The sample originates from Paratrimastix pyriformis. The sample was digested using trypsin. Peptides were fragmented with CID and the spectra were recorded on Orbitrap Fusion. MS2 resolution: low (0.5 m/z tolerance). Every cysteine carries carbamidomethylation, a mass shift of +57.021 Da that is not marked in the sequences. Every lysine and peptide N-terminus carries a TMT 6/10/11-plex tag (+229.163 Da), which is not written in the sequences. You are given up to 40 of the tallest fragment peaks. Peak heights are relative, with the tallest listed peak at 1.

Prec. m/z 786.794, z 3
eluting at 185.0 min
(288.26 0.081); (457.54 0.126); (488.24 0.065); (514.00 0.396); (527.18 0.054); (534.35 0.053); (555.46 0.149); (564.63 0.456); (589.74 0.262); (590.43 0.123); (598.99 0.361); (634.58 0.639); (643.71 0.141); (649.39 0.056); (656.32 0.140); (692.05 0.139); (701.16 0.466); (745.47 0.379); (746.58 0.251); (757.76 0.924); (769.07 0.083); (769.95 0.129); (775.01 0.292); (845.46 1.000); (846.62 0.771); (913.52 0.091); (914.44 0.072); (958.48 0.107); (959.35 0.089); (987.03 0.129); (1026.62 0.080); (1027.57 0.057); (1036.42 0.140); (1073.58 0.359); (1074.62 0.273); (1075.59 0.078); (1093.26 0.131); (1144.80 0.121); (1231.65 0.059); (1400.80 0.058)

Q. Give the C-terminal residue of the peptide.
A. Arginine, R.

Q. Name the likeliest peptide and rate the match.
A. LLAAFPALTSADLPVDFVIR
Probability correct: 0.99
Other contenders: none

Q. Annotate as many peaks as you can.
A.
288.26,y2+
457.54,b7++
514.00,b8++
527.18,b3+
534.35,y4+
564.63,b9++ or y10-NH3++
598.99,b10-H2O++
634.58,b11-H2O++
643.71,b11++
649.39,y5+
692.05,b12-H2O++
701.16,b12++
745.47,b5+
757.76,b13++
845.46,y7+
913.52,b7+
958.48,y8+
987.03,b17++
1026.62,b8+
1027.57,b8+ 13C
1036.42,b18++
1073.58,y9+
1074.62,y9+ 13C
1144.80,y10+
1231.65,y11+
1400.80,b12+

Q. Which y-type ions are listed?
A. y2, y4, y5, y7, y8, y9, y10 and y11.